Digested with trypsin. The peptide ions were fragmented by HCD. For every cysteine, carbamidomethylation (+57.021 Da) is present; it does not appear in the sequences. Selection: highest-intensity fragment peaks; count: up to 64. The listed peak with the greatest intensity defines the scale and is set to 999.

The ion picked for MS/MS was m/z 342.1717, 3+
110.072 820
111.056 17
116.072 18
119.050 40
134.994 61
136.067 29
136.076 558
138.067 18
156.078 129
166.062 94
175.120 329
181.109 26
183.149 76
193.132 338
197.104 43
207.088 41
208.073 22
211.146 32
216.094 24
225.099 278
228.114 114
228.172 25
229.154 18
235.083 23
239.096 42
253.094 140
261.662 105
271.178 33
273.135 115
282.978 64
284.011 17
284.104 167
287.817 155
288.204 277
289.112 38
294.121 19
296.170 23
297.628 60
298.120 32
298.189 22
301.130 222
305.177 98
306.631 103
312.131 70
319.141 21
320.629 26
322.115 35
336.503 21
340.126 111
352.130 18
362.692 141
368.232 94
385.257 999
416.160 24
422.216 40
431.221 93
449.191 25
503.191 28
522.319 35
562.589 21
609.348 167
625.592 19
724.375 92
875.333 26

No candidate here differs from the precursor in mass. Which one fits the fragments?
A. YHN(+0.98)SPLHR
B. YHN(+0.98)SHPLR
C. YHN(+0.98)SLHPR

B

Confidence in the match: almost certain
What each peak is: [(110.07, "imm. H"), (136.08, "imm. Y"), (175.12, "y1"), (183.15, "int(PL-CO)"), (193.13, "y3^2"), (197.10, "int(SH-CO)"), (207.09, "int(SH-H2O)"), (211.15, "int(PL)"), (225.10, "int(SH)"), (253.09, "int(HN(+0.98))"), (261.66, "y4^2"), (271.18, "y2-NH3"), (273.14, "a2"), (287.82, "y7^3"), (288.20, "y2"), (296.17, "y5-H2O^2"), (301.13, "b2"), (305.18, "y5^2"), (320.63, "b5^2"), (322.12, "int(HN(+0.98)S-H2O)"), (340.13, "int(HN(+0.98)S)"), (362.69, "y6^2"), (368.23, "y3-NH3"), (385.26, "y3"), (416.16, "b3"), (422.22, "y7-H2O^2"), (431.22, "y7^2"), (503.19, "b4"), (522.32, "y4"), (609.35, "y5"), (724.38, "y6")]